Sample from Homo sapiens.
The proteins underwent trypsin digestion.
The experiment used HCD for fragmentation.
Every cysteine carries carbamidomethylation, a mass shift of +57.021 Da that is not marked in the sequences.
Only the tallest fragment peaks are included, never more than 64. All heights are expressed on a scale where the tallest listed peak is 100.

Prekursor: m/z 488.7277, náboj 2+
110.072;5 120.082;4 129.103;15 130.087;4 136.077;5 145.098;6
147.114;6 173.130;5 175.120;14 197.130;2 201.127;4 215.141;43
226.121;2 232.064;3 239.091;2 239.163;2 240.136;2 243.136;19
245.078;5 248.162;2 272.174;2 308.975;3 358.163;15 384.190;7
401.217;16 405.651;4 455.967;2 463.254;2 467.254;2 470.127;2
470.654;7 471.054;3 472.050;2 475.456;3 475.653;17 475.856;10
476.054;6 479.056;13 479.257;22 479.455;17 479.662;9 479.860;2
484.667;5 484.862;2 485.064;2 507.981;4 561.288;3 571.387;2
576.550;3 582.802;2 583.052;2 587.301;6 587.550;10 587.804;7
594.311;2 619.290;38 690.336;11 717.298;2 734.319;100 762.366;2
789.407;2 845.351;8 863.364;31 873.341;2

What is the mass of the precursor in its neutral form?
975.441 Da, calculated as (m/z − 1.00728) × 2.

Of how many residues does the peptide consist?
Residue count: 8.

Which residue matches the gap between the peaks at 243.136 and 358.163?
That is a gap of 115.027, so it matches aspartate (D) (residue mass 115.027).

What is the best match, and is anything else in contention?
LEDMSPER
Certainty: confident
Alternative assignments: none found

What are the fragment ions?
175.120 is y1 +R, 401.217 is y3 +PE, 619.290 is y5 +MS, 734.319 is y6 +D, 863.364 is y7 +E, 243.136 is b2 +LE, 358.163 is b3 +D, 384.190 is y3-NH3, 717.298 is y6-NH3, 845.351 is y7-H2O, 215.141 is a2, 245.078 is internal ED